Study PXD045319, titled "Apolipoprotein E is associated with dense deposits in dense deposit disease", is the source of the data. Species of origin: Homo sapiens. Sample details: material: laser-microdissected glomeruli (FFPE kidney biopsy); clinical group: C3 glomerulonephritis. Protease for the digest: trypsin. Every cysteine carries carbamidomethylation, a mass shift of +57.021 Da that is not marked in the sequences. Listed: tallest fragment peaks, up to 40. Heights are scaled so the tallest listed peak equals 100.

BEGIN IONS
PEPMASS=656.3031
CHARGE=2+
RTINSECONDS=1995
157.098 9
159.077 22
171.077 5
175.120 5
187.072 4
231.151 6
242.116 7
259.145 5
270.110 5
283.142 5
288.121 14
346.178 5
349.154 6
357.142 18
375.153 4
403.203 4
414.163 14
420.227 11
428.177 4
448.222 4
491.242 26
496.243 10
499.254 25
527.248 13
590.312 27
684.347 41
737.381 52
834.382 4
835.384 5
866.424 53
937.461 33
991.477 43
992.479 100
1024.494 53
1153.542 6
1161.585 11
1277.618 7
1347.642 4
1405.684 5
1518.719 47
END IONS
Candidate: TGESAEFVCK(fo)R
Confidence: fairly confident
PTMs: formylation on K10
Chemical formula: C54H86N16O20S
Calculated monoisotopic mass: 1310.5925 Da
Error: -0.7 ppm
Bond coverage: 8 of 10
Protein match: Complement factor H-related protein 1 (CFHR1, Q03591)
Residues: 292-302
Protein's organism: Homo sapiens
Measured neutral mass: 1310.592 Da
Residues the ladder does not order: T1-G2, C9-K10
Fragment matches: 159.08 (b2), 175.12 (y1), 187.07 (internal GE), 270.11 (b3-H2O), 288.12 (b3), 357.14 (b4-H2O), 375.15 (b4), 428.18 (b5-H2O), 491.24 (y3), 590.31 (y4), 737.38 (y5), 866.42 (y6), 937.46 (y7), 1024.49 (y8), 1153.54 (y9)